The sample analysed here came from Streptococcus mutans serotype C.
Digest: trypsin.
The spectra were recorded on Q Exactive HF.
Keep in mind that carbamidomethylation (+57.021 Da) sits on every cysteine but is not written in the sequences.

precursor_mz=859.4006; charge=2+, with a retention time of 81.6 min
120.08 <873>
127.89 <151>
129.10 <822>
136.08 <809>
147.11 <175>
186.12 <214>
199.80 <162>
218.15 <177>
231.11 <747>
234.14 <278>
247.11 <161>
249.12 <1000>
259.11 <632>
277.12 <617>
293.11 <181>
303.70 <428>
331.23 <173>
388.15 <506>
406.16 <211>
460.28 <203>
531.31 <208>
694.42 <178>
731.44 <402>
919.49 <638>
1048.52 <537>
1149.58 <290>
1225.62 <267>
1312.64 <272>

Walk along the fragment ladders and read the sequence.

The precursor at m/z 859.4006 with charge 2+ has a neutral mass of 1716.787 Da.

The y series goes from the C-terminus, and its starting value is water plus a proton (19.018):
y1 147.11: +128.09 = K
y2 218.15: +71.04 = A
y3 331.23: +113.08 = L/I
y4 460.28: +129.05 = E
y5 531.31: +71.03 = A
y7 731.44: +200.13 = a gap that fits L/I + S, or T + V (order open)
y9 919.49: +188.05 = a gap that fits G + M (order open)
y10 1048.52: +129.03 = E
y11 1149.58: +101.06 = T
y12 1312.64: +163.06 = Y
Going from the last y ion to the whole peptide (MH+): 405.15 = a gap, left open

Reading from the N-terminal end, the b series starts at a proton (1.007):
b2 277.12: +276.11 = a gap that fits E + F (order open)
b3 406.16: +129.04 = E

Result: [276.11]EYTE[188.05][200.13]AELAK, incomplete where a mass is shown. L = Leu or Ile.

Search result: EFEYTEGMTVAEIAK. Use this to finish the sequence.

Gap 276.11 -> EF (276.111)
Gap 188.05 -> GM (188.062)
Gap 200.13 -> TV (200.116)
Whole peptide: calculated 1716.792 Da, measured 1716.787.

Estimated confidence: almost certain, 99%
Marked peaks: {"120.08": "imm F", "129.10": "y1-H2O+", "136.08": "imm Y", "147.11": "y1+", "218.15": "y2+", "249.12": "a2+", "259.11": "b2-H2O+", "277.12": "b2+", "293.11": "internal EY", "331.23": "y3+", "388.15": "b3-H2O+", "406.16": "b3+", "460.28": "y4+", "531.31": "y5+", "731.44": "y7+", "919.49": "y9+", "1048.52": "y10+", "1149.58": "y11+", "1312.64": "y12+"}